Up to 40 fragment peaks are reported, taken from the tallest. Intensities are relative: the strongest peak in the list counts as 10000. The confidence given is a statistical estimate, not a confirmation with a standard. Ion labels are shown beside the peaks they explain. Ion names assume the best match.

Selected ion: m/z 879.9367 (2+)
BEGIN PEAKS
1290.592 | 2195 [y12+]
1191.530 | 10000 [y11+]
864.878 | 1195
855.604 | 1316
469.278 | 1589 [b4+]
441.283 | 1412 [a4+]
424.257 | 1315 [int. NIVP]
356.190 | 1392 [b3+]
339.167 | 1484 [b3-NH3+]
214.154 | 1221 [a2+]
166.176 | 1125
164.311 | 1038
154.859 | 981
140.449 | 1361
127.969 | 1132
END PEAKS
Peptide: QINIVPDFAEAEAEGR (0.60)
Observed mass: 1757.859 Da

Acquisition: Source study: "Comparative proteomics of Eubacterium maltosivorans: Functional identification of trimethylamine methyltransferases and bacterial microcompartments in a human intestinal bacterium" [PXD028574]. Material from Eubacterium maltosivorans was analysed. The digest was prepared with trypsin. The measurements used Orbitrap Exploris 480 as the mass spectrometer and HCD for fragmentation.